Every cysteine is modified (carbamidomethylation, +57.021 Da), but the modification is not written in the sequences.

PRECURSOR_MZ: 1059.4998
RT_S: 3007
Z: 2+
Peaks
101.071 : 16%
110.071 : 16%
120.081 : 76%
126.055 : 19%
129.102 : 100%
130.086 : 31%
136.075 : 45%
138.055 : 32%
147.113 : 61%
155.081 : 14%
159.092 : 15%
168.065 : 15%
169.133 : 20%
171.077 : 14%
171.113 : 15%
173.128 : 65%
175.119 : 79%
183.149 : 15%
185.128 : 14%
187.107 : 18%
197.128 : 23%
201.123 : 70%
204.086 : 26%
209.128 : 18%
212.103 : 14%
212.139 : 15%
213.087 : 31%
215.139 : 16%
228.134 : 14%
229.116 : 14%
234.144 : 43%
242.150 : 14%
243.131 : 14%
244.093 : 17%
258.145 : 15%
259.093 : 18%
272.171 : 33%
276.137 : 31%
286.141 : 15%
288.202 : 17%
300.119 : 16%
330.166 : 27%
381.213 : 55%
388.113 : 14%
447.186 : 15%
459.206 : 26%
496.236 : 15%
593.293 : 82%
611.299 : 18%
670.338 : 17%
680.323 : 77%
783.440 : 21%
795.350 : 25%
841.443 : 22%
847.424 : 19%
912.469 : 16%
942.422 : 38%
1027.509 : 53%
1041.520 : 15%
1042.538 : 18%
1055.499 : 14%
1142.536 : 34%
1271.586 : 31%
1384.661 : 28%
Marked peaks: [(147.113, "y1 +K"), (234.144, "y2 +S"), (381.213, "y3 +F"), (496.236, "y4 +D"), (593.293, "y5 +P"), (680.323, "y6 +S"), (795.350, "y7 +D"), (942.422, "y8 +F"), (1055.499, "y9 +L"), (1142.536, "y10 +S"), (1271.586, "y11 +Q[+0.9840]"), (1384.661, "y12 +L"), (201.123, "b2 +SL"), (330.166, "b3 +Q[+0.9840]"), (459.206, "b4 +E"), (847.424, "b7 +M[+15.9949]KL"), (129.102, "y1-H2O"), (130.086, "y1-NH3"), (670.338, "b6-CH4SO"), (912.469, "b8-CH4SO"), (173.128, "a2"), (213.087, "int PD"), (215.139, "int LQ[+0.9840]-CO"), (243.131, "int LQ[+0.9840]"), (259.093, "int Q[+0.9840]E"), (276.137, "int M[+15.9949]K"), (300.119, "int DSP"), (447.186, "int FDSP"), (120.081, "immonium F")]
Candidates:
1. SLQ[+0.9840]EM[+15.9949]KLQ[+0.9840]SLFDSPDFSK (prob. 99%)
Modified residues: deamidation on Q3, oxidation on M5 and deamidation on Q8 | Calculated mass: 2116.9875 Da | Share of listed intensity explained: 59% | Cleavages seen: 15 of 17 | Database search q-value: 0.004 | Organism: Homo sapiens | Precursor neutral mass: 2116.985 Da

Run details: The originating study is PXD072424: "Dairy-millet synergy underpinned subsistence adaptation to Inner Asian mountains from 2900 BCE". The sample was taken from Homo sapiens. The sample: material: dental calculus; extract: EDTA demineralization, FASP tryptic digest. Protein digestion was performed with trypsin. Instrument for these spectra: Q Exactive HF.